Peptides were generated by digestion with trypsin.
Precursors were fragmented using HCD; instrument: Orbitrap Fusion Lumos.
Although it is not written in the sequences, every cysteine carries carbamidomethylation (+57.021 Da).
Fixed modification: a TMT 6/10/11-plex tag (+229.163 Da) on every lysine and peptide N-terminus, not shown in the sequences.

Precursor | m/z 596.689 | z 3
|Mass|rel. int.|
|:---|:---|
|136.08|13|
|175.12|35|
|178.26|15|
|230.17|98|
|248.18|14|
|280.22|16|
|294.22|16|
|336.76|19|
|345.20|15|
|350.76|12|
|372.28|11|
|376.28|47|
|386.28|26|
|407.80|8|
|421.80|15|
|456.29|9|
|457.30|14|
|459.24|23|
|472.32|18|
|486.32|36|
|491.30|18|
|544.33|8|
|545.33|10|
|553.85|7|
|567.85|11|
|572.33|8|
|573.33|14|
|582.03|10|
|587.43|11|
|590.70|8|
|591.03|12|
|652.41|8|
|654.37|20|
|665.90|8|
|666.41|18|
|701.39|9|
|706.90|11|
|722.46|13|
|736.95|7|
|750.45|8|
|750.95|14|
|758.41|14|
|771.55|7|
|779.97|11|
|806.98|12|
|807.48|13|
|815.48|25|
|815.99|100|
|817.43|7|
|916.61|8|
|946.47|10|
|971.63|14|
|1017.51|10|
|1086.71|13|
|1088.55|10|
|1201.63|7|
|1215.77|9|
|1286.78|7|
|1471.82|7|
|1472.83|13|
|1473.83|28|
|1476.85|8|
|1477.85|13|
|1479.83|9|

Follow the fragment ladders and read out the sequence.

The precursor at m/z 596.689 with charge 3+ has a neutral mass of 1787.045 Da.

From a start of water plus a proton (19.018), the y ions read from the C-terminal end:
y1 376.28: +357.26 = K(+229.16)
y2 491.30: +115.02 = D
y3 654.37: +163.07 = Y
y4 817.43: +163.06 = Y
y5 946.47: +129.04 = E
y6 1017.51: +71.04 = A
y7 1088.55: +71.04 = A
y8 1201.63: +113.08 = L/I
From the final y ion to the whole peptide (MH+): 586.42 = K(+229.16) with the terminal +229.16

b-ion series, N-terminus onward, starting at 1.007 (a proton):
b1 587.43: +586.42 = K(+229.16) with the terminal +229.16
b3 771.55: +184.12 = a gap, perhaps A + L/I
b5 971.63: +200.08 = a gap, perhaps A + E

KIAAEYYDK matches; calculated mass 1787.044 Da. Caveat: nothing in these steps tells L from I.

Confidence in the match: confident
Ion assignments:
  136.08 imm Y
  230.17 intact tag
  294.22 b1 2+
  350.76 b2 2+
  376.28 y1
  386.28 b3 2+
  421.80 b4 2+
  486.32 b5 2+
  491.30 y2
  567.85 b6 2+
  587.43 b1
  654.37 y3
  706.90 b8 2+
  771.55 b3
  817.43 y4
  946.47 y5
  971.63 b5
  1017.51 y6
  1088.55 y7
  1201.63 y8